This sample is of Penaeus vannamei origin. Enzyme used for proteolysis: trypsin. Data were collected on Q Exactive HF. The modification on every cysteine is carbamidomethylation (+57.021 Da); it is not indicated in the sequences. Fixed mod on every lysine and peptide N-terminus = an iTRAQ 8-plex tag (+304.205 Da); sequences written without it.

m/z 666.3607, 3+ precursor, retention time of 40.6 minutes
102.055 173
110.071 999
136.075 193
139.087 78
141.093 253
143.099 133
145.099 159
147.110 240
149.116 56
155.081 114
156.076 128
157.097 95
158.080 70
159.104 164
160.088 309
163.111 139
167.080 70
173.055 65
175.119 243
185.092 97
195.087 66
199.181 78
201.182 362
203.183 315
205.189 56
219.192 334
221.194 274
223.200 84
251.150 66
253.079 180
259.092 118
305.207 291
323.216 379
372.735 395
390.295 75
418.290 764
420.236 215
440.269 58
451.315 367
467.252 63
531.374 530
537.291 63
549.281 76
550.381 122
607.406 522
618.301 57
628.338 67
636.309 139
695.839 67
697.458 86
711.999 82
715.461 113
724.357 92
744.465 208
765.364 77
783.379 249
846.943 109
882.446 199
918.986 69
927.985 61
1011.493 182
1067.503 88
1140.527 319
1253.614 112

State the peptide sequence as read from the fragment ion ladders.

The neutral mass of the precursor (m/z 666.3607, 3+) is 1996.060 Da.

The y ladder begins at 19.018 (water plus a proton) and is read from the C-terminus:
y1 451.315: +432.297 = K(+304.21)
y2 550.381: +99.066 = V
y3 607.406: +57.025 = G
y4 744.465: +137.059 = H
MH+ minus the last y ion: 1252.60 = a stretch of undetermined residues

b series, read from the N-terminus, beginning at a proton (1.007):
b1 420.236: +419.229 = D with the terminal +304.21
b2 549.281: +129.045 = E
b3 636.309: +87.028 = S
b4 783.379: +147.070 = F
b5 882.446: +99.067 = V
b6 1011.493: +129.047 = E
b7 1140.527: +129.034 = E
b8 1253.614: +113.087 = L/I

The peptide comes out as DESFVEELHGVK, calculated mass 1996.073 Da. The mass differences alone cannot distinguish L from I.

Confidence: 0.99
What each peak is:
- Imm-E, 102.055
- Imm-H, 110.071
- y4++, 372.735
- b1, 420.236
- y1, 451.315
- b2, 549.281
- y2, 550.381
- y3, 607.406
- b3-H2O, 618.301
- b3, 636.309
- b9++, 695.839
- b10++, 724.357
- y4, 744.465
- b4-H2O, 765.364
- b4, 783.379
- b5, 882.446
- b6, 1011.493
- b7, 1140.527
- b8, 1253.614